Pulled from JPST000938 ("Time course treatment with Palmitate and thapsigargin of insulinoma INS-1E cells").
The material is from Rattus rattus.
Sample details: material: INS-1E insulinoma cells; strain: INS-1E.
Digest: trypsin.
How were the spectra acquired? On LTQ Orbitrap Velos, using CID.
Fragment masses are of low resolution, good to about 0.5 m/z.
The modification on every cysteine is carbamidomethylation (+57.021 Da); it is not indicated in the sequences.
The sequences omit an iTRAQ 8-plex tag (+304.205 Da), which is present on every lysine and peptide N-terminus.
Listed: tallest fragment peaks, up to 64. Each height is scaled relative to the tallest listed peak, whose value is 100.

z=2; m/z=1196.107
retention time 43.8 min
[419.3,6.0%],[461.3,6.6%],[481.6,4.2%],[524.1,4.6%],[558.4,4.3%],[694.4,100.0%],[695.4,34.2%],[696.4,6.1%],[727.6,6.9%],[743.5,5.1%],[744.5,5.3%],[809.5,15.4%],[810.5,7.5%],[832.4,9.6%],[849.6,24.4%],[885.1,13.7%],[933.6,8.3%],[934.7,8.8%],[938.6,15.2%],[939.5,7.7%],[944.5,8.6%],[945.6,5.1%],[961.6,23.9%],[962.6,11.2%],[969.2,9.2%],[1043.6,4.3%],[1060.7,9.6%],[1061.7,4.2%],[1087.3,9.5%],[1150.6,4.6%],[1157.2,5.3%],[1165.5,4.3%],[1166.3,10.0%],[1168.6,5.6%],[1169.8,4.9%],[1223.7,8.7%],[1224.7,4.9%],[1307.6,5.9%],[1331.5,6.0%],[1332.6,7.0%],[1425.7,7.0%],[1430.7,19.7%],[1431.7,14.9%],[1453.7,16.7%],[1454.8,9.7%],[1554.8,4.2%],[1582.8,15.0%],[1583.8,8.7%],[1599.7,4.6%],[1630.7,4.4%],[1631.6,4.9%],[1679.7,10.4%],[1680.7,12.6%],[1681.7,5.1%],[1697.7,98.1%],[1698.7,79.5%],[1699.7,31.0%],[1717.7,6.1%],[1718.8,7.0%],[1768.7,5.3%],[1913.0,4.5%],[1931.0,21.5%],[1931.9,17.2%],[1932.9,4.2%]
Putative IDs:
1. RGGVSAEVYTEEDAVSYVR	firm
Mods: only the fixed ones
Molecular formula: C96[13C]7H163N28[15N]O36
Calculated monoisotopic mass: 2390.2021 Da
Bonds covered: 12 of 18
Neutral mass: 2390.199 Da
Fragment annotation:
694.4 y6
809.5 y7
938.6 y8
1168.6 y10
1331.5 y11
1430.7 y12
1630.7 y14
1717.7 y15
1931.0 y18
461.3 b1
832.4 b6
961.6 b7
1060.7 b8
1223.7 b9
1453.7 b11
727.6 b11^2+
1582.8 b12
1697.7 b13
849.6 b13^2+
885.1 b14^2+
934.7 b15^2+
419.3 y3-18
1150.6 y10-18
1913.0 y18-18
558.4 b3-17
743.5 b5-18
744.5 b5-17
944.5 b7-17
1043.6 b8-17
1307.6 b10-17
1679.7 b13-18
969.2 b16-18^2+
933.6 a7
1554.8 a12
695.4 y6 iso1
810.5 y7 iso1
939.5 y8 iso1
945.6 b7-17 iso1
962.6 b7 iso1
1061.7 b8 iso1
1169.8 y10 iso1
1224.7 b9 iso1
1431.7 y12 iso1
1454.8 b11 iso1
1583.8 b12 iso1
1631.6 y14 iso1
1698.7 b13 iso1
1718.8 y15 iso1
1931.9 y18 iso1